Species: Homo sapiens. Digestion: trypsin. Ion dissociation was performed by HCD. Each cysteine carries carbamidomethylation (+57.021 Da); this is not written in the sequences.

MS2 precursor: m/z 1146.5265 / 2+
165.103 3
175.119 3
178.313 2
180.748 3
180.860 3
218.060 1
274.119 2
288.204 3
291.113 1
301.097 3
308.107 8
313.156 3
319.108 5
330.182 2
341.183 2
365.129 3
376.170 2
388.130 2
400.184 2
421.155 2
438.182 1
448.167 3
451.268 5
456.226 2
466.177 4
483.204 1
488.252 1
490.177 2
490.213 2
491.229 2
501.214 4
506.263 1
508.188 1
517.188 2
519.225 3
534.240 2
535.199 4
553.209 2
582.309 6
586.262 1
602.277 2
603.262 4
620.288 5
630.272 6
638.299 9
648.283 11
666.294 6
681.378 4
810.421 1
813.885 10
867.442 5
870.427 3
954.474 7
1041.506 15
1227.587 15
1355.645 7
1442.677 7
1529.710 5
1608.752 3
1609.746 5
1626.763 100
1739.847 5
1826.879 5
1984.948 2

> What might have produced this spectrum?
FCGTSLPSSQWSSGEVMYLR, confident

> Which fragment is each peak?
y1: 175.119
y2: 288.204
y3: 451.268
y4: 582.309
y5: 681.378
y6: 810.421
y7: 867.442
y8: 954.474
y9: 1041.506
y10: 1227.587
y11: 1355.645
y12: 1442.677
y13: 1529.710
y14: 1626.763
y14++: 813.885
y15: 1739.847
y15++: 870.427
y16: 1826.879
y18: 1984.948
b2: 308.107
b3: 365.129
b4: 466.177
b5: 553.209
b6: 666.294
y14-H2O: 1608.752
y14-NH3: 1609.746
b4-H2O: 448.167
b5-H2O: 535.199
b6-H2O: 648.283
a4: 438.182
a6: 638.299
int(CG): 218.060
int(WS): 274.119
int(CGT-H2O): 301.097
int(CGT): 319.108
int(PSSQ): 400.184
int(PSSQW): 586.262

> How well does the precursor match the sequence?
With a calculated m/z of 1146.5248, the error comes to +1.5 ppm.

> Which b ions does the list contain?
b2, b3, b4, b5 and b6.

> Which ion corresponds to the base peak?
The peak at m/z 1626.763 is the ion y14, which here means the last 14 residues (PSSQWSSGEVMYLR), charge 1+.